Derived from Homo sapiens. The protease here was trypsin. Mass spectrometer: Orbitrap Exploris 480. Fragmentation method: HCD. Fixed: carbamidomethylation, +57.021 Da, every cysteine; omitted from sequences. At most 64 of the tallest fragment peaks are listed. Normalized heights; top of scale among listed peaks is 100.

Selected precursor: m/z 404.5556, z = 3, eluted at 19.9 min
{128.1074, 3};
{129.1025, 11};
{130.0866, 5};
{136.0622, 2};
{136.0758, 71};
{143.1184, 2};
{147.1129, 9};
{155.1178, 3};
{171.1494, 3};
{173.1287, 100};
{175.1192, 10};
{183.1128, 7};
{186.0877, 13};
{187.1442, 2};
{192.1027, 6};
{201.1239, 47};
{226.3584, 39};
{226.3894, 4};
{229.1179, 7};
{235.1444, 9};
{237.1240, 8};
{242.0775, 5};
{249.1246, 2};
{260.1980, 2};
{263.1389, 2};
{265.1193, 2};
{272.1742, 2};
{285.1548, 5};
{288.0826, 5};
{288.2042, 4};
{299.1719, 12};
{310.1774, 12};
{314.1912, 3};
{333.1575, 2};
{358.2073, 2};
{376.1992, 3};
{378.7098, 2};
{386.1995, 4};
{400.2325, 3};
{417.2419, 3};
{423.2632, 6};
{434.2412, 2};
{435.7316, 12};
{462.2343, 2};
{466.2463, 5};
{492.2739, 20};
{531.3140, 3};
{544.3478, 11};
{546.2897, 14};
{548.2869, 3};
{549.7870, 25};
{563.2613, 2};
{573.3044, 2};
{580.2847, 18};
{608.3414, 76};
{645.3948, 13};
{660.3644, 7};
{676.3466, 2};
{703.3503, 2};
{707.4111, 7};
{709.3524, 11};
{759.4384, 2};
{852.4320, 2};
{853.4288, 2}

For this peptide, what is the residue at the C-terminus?
R (arginine).

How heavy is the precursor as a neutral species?
Subtract 1.00728 from the m/z and multiply the result by 3: 1210.645 Da.

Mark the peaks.
175.1192: y1, 201.1239: a2, 229.1179: b2, 272.1742: y2, 314.1912: y6^2, 378.7098: y7^2, 435.7316: y8^2, 462.2343: b9-NH3^2, 492.2739: y9^2, 549.7870: y10^2, 853.4288: y8-NH3

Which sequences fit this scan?
LDINEGAARPR
Posterior probability: 0.99

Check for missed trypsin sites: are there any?
No missed cleavages.

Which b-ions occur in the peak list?
b2.

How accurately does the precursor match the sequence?
The error is +2.6 ppm, given a calculated m/z of 404.5546.